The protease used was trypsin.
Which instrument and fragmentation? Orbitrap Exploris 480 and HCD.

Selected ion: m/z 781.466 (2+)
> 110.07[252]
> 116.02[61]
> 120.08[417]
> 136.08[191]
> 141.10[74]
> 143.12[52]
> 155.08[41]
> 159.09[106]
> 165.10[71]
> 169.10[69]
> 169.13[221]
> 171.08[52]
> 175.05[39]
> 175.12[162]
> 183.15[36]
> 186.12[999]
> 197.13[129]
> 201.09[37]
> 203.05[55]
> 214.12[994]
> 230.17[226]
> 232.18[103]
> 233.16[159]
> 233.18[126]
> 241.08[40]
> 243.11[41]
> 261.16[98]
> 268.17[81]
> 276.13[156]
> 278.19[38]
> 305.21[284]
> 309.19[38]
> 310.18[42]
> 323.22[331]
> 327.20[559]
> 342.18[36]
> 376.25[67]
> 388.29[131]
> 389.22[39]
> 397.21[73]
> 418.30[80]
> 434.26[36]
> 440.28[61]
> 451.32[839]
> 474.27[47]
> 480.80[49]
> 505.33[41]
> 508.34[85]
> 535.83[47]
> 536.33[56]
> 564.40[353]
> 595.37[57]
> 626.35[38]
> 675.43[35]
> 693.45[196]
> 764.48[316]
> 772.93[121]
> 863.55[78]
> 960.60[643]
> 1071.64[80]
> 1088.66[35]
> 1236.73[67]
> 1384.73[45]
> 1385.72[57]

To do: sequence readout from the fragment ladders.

The precursor has m/z 781.466 and charge 2+, which gives a neutral mass of 1560.917 Da.

The y series goes from the C-terminus, and its starting value is water plus a proton (19.018):
y1 451.32: +432.30 = K(+304.21)
y2 564.40: +113.08 = L/I
y3 693.45: +129.05 = E
y4 764.48: +71.03 = A
y5 863.55: +99.07 = V
y6 960.60: +97.05 = P
y7 1088.66: +128.06 = Q
Difference between MH+ and the last y ion: 473.26 = a stretch that the mass alone does not identify

b series read N-terminus first; origin at a proton (1.007):
b2 214.12: +213.11 = maybe G + R, or N + V; order not shown
b3 327.20: +113.08 = L/I
b4 474.27: +147.07 = F

From these steps alone: (213.11 Da)LFQPVAELK[TMTpro]. L stands for leucine or isoleucine, which have the same mass.

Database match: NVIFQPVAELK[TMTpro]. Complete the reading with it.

NV accounts for the 213.11 gap (calc. 213.111).
Calculated mass 1560.920 Da; observed 1560.917 Da.

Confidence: very high
Identified fragments: a(2)+ = 186.12, b(2)+ = 214.12, y(1)+ = 451.32, y(6)+ = 960.60, b(3)+ = 327.20, Imm-F = 120.08, y(2)+ = 564.40, y(4)+ = 764.48, whole tag = 305.21, int PV-CO = 169.13, y(3)+ = 693.45, int IF-CO = 233.16, int FQ = 276.13, int PV = 197.13, int IF = 261.16, int PVA = 268.17, y(7)-NH3+ = 1071.64, y(5)+ = 863.55, int PVAE = 397.21, y(7)-H2O++ isotope = 536.33, y(6)++ = 480.80, b(4)+ = 474.27, y(7)-H2O++ = 535.83, b(3)-NH3+ = 310.18, int IFQ = 389.22, b(3)-H2O+ = 309.19, int AE = 201.09, y(3)-H2O+ = 675.43, y(7)+ = 1088.66